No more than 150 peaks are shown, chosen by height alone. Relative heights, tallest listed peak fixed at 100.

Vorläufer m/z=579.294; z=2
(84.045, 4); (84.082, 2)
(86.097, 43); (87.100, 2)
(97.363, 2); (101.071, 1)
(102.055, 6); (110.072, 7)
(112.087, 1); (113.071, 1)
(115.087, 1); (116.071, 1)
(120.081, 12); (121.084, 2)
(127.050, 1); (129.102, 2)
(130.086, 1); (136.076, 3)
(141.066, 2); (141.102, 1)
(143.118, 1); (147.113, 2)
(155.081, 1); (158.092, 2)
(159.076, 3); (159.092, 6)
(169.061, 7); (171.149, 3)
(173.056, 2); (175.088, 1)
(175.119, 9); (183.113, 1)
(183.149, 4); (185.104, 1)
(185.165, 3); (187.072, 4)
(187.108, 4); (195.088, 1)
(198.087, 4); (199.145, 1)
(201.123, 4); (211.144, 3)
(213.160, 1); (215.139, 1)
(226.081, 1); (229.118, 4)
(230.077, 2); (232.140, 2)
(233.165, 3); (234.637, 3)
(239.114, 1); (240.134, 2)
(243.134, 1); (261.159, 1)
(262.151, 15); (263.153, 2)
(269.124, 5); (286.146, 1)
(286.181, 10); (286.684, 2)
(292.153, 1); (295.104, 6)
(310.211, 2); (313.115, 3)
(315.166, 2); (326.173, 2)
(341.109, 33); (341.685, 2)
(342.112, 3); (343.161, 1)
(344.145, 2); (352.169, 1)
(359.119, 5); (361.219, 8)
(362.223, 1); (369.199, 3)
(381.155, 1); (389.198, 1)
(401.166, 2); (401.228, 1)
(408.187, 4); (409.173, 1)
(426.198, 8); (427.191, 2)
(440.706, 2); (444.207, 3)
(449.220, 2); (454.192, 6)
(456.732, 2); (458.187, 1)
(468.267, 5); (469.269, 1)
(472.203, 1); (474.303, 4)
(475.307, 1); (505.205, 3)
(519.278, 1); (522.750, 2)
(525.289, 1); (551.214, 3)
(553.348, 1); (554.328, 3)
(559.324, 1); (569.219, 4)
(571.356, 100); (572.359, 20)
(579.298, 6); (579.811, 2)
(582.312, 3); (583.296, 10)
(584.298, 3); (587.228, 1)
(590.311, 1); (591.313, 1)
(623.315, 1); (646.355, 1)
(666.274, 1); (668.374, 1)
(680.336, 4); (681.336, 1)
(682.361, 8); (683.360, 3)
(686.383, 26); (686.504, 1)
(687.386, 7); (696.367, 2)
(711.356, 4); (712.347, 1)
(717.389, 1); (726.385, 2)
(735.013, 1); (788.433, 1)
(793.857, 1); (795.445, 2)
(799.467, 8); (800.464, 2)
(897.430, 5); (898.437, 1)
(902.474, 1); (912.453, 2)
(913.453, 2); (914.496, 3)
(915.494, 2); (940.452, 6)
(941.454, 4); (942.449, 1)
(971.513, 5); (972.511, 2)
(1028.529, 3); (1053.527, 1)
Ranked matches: {"EGGDLDPLVSR": 0.99}
Modifications: none
Bond coverage: 10 of 10
Precursor neutral mass: 1156.573 Da
Residues the ladder does not order: none
Fragment ions: 84.045 -> imm. E-H2O, 86.097 -> imm. L/I, 87.100 -> imm. L/I iso1, 102.055 -> a1+, 112.087 -> imm. R-NH3, 158.092 -> y1-NH3+, 159.076 -> a2+, 169.061 -> b2-H2O+, 173.056 -> internal GD, 175.119 -> y1+, 183.149 -> internal PL-CO, 185.165 -> internal LV-CO, 187.072 -> b2+, 187.108 -> internal VS, 201.123 -> internal DL-CO, 211.144 -> internal PL, 213.160 -> internal LV, 226.081 -> b3-H2O+, 229.118 -> internal DL, 230.077 -> internal GGD, 262.151 -> y2+, 263.153 -> y2+ iso1, 286.181 -> y5++, 286.684 -> y5++ iso1, 310.211 -> internal PLV, 326.173 -> internal LDP, 341.109 -> b4-H2O+, 342.112 -> b4-H2O+ iso1, 343.161 -> internal GGDL, 344.145 -> internal DLD, 359.119 -> b4+, 361.219 -> y3+, 362.223 -> y3+ iso1, 401.166 -> internal GDLD, 444.207 -> a5+, 454.192 -> b5-H2O+, 472.203 -> b5+, 474.303 -> y4+, 475.307 -> y4+ iso1, 553.348 -> y5-H2O+, 554.328 -> y5-NH3+, 569.219 -> b6-H2O+, 571.356 -> y5+, 572.359 -> y5+ iso1, 579.298 -> p++, 587.228 -> b6+, 666.274 -> b7-H2O+, 668.374 -> y6-H2O+, 686.383 -> y6+, 687.386 -> y6+ iso1, 799.467 -> y7+, 800.464 -> y7+ iso1, 914.496 -> y8+, 915.494 -> y8+ iso1, 971.513 -> y9+, 972.511 -> y9+ iso1, 1028.529 -> y10+
Likely also present: AAINAASPMALK (2+, m/z 579.32): 147.113 -> y1+, 559.324 -> y5+, 646.355 -> y6+, 696.367 -> b8+, 788.433 -> y8+, 902.474 -> y9+

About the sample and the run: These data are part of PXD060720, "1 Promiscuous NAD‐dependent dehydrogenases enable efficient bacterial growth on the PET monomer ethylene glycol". In terms of species, the sample is from Paracoccus denitrificans SD1. Sample conditions: material: cells. Digestion enzyme: trypsin. The instrument was Orbitrap Exploris 480, and the fragmentation method was HCD.